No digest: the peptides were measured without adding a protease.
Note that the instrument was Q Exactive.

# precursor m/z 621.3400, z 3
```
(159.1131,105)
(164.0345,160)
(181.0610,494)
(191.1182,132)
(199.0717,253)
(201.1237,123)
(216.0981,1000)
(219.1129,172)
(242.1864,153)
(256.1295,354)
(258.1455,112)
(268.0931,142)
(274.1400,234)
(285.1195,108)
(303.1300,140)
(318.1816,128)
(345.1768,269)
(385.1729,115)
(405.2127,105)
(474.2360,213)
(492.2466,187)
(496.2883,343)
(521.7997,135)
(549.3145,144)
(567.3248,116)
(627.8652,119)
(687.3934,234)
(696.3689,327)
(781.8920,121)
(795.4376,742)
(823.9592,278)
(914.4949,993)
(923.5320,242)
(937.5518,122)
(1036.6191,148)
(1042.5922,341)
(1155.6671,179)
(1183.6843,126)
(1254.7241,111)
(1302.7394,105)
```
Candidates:
* SQSSVAFIKPGVNKAEVT | strong, 90%
Chemical formula: C82H136N22O27; Monoisotopic mass: 1860.9945 Da; Precursor mass error: +2.0 ppm; Matched intensity: 62%; Bond coverage: 7 of 17; From protein: SLAM family member 5 (Cd84, Q18PI6); Position in protein: 56-73
Peaks accounted for: {"914.4949": "y(9)", "1042.5922": "y(10)", "521.7997": "y(10)(2+)", "1155.6671": "y(11)", "1302.7394": "y(12)", "687.3934": "y(13)(2+)", "823.9592": "y(16)(2+)", "216.0981": "b(2)", "303.1300": "b(3)", "201.1237": "y(2)-18", "199.0717": "b(2)-17", "285.1195": "b(3)-18", "191.1182": "AF-28 internal", "219.1129": "AF internal", "242.1864": "IK internal", "256.1295": "SSV-18 internal", "258.1455": "SVA internal", "274.1400": "SSV internal", "318.1816": "VAF internal", "345.1768": "SSVA internal", "405.2127": "SVAF internal", "496.2883": "PGVNK internal", "567.3248": "PGVNKA internal"}